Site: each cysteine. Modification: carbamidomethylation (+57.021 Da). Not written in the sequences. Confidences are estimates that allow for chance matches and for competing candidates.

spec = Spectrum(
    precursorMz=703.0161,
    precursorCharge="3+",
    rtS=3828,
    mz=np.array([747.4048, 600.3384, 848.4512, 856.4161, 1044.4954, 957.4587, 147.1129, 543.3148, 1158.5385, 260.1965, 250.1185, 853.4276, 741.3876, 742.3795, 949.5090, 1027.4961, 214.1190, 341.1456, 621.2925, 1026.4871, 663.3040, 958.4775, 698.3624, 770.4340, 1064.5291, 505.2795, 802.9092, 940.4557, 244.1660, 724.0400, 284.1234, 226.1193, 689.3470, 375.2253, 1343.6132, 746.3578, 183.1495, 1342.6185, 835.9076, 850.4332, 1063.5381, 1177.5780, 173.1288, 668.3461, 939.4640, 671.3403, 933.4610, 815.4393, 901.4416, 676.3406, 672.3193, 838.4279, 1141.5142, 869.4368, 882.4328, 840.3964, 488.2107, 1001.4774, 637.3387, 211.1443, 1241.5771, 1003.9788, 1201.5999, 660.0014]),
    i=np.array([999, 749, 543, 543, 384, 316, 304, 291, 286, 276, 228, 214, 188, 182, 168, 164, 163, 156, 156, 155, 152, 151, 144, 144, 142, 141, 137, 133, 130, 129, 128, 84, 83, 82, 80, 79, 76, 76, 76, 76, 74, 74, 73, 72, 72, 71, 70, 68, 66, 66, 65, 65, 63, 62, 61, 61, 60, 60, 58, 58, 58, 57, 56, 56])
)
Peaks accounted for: [(147.11, "y1"), (260.20, "y2"), (375.23, "y3"), (543.31, "y5"), (600.34, "y6"), (747.40, "y7"), (848.45, "y8"), (949.51, "y9"), (1063.54, "y10"), (214.12, "b2"), (741.39, "b6"), (856.42, "b7"), (957.46, "b8"), (1044.50, "b9"), (1158.54, "b10"), (939.46, "b8-18"), (1026.49, "b9-18"), (1141.51, "b10-17"), (1241.58, "b11-18"), (621.29, "b11-18(2+)"), (1342.62, "b12-18"), (1343.61, "b12-17"), (226.12, "internal GPA"), (284.12, "internal PAD"), (341.15, "internal GPAD"), (1027.50, "b9-18+i")]
Sequence: [Carbamyl]-AVLREEDTSNTTFGPADLK
Reliability: secure, 99%
Alternative assignments: none close
Mods: carbamylation on the N-terminus
Formula: C89H143N25O34
Calculated mass: 2106.0229 Da
Matched intensity: 64%
Bond coverage: 13 of 18
Organism: Homo sapiens
Neutral mass: 2106.026 Da
Residues whose order the peaks leave open: A1-V2, L3-E6, P15-A16

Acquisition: Origin (species): Homo sapiens. Conditions of this sample: strain: U2OS; treatment: hydroxyurea; time: 24 h; extract: His10-SUMO-2 conjugate purification (denaturing). The protease used was trypsin. Fragmentation was done with HCD.